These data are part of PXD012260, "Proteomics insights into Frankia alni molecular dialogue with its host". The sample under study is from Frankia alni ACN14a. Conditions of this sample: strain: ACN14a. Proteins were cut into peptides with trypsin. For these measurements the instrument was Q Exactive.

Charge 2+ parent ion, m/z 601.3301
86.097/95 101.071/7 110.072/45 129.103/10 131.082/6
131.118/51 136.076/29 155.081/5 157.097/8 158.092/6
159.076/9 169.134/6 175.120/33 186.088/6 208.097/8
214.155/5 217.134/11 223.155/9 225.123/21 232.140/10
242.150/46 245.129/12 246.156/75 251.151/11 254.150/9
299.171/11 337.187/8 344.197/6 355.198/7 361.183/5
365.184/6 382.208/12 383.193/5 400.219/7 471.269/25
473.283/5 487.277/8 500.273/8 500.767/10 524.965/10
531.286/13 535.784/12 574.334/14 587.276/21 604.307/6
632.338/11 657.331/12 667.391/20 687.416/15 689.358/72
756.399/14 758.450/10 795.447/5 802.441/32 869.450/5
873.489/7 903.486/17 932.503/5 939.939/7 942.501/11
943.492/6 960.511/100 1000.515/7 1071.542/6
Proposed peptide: LQGTIGTGLDAR
Confidence: 99%
Modified residues: none
Monoisotopic mass: 1200.6463 Da
Precursor error: -0.5 ppm
Intensity explained: 57%
Backbone bonds with an ion: 9 of 11
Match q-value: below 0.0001
Organism: Frankia alni
Measured neutral mass: 1200.646 Da
Stretches of unproven order: L1-Q2, G8-L9
Peak labels:
86.097 L/I immonium
101.071 Q immonium
131.082 internal-GT-28
158.092 y1-17
159.076 internal-GT
175.120 y1
186.088 internal-QG
214.155 a2
225.123 b2-17
242.150 b2
246.156 y2
299.171 b3
361.183 y3
382.208 b4-18
383.193 b4-17
400.219 b4
531.286 y5
535.784 y11-18(2+)
632.338 y6
689.358 y7
802.441 y8
903.486 y9
942.501 y10-18
943.492 y10-17
960.511 y10
1071.542 y11-17